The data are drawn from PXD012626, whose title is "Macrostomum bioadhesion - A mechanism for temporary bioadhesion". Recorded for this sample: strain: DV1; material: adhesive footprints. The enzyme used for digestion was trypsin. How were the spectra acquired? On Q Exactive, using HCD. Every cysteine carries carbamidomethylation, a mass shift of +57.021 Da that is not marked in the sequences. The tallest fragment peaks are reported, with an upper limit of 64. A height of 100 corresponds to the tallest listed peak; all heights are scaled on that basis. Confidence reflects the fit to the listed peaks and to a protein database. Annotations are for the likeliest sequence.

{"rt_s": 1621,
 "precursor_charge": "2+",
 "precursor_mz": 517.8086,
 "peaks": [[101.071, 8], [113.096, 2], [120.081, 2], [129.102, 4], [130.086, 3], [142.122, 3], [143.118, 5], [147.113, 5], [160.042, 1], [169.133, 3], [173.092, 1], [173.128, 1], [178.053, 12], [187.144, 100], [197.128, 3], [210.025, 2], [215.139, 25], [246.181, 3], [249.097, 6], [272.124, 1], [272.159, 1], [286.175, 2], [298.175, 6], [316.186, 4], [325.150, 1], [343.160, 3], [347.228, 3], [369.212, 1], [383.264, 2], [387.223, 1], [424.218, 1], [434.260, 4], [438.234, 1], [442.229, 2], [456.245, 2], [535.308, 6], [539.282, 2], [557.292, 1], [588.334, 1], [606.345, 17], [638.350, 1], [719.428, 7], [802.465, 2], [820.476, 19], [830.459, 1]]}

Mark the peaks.
147.113 (y1 +K); 246.181 (y2 +V); 347.228 (y3 +T); 434.260 (y4 +S); 535.308 (y5 +T); 606.345 (y6 +A); 719.428 (y7 +I); 820.476 (y8 +T); 215.139 (b2 +TL); 316.186 (b3 +T); 129.102 (y1-H2O); 130.086 (y1-NH3); 588.334 (y6-H2O); 802.465 (y8-H2O); 197.128 (b2-H2O); 298.175 (b3-H2O); 187.144 (a2); 173.092 (int(AT)); 286.175 (int(TIA)); 387.223 (int(TIAT))

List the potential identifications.
TLTIATSTVK
Assignment confidence: confident

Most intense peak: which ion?
At m/z 187.144 the ion is a2, which denotes the first 2 residues (TL), charge 1+, minus CO.

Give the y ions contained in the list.
y1, y2, y3, y4, y5, y6, y7 and y8.

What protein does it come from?
VWFA domain-containing protein (A0A1I8JFZ9), residues 1153 to 1162; the same sequence is also encoded elsewhere (other genes: 11).